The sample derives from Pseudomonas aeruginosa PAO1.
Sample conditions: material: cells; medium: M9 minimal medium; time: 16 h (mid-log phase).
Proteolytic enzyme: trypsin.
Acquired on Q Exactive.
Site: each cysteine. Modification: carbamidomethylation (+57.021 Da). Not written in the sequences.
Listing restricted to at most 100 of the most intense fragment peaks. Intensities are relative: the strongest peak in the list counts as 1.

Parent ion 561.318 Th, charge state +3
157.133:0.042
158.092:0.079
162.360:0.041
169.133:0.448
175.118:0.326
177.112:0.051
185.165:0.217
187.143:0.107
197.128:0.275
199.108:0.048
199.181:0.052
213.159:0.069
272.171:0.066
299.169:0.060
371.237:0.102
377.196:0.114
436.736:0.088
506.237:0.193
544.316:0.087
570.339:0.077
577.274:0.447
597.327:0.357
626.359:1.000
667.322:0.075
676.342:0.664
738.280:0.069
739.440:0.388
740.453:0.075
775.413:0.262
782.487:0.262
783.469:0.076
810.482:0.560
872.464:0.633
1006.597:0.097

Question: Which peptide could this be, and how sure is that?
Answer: IRQLDIAPVVAEAMR
Match probability: 99%

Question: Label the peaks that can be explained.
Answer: 158.092 = y1-NH3 | 169.133 = PV-CO internal | 175.118 = y1 | 197.128 = PV internal | 377.196 = y3 | 436.736 = y8^2 | 506.237 = y4 | 577.274 = y5 | 626.359 = b5 | 676.342 = y6 | 739.440 = b6 | 775.413 = y7 | 782.487 = a7 | 810.482 = b7 | 872.464 = y8 | 1006.597 = b9

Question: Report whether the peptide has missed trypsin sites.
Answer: The missed-cleavage count is 1, with no cut after R2.